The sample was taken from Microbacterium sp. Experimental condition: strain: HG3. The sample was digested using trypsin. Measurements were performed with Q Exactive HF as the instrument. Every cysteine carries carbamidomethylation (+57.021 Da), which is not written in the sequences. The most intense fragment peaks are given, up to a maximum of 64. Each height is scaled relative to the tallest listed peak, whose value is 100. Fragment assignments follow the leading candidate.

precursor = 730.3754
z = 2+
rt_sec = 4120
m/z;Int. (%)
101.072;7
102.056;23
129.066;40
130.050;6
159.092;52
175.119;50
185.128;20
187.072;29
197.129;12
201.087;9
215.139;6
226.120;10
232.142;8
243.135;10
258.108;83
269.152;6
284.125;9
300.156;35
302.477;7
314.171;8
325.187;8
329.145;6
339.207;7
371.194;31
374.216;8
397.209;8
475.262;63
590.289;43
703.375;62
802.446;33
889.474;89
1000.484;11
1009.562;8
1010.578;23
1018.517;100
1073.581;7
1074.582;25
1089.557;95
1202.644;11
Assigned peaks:
mz,ion
175.119,y1
232.142,y2
374.216,y4
475.262,y5
590.289,y6
703.375,y7
802.446,y8
889.474,y9
1018.517,y10
1089.557,y11
1202.644,y12
129.066,b2
258.108,b3
371.194,b4
101.072,a2
185.128,internal-LA
187.072,internal-GE
201.087,internal-AE
215.139,internal-EL-28
243.135,internal-EL
300.156,internal-GEL
314.171,internal-ELA
102.056,immonium E
Best match: AGELAESVLDTAAGR
Estimated probability: 99%
PTMs: none | Calculated monoisotopic mass: 1458.7314 Da | Precursor error: +3.3 ppm | Explained intensity: 81% | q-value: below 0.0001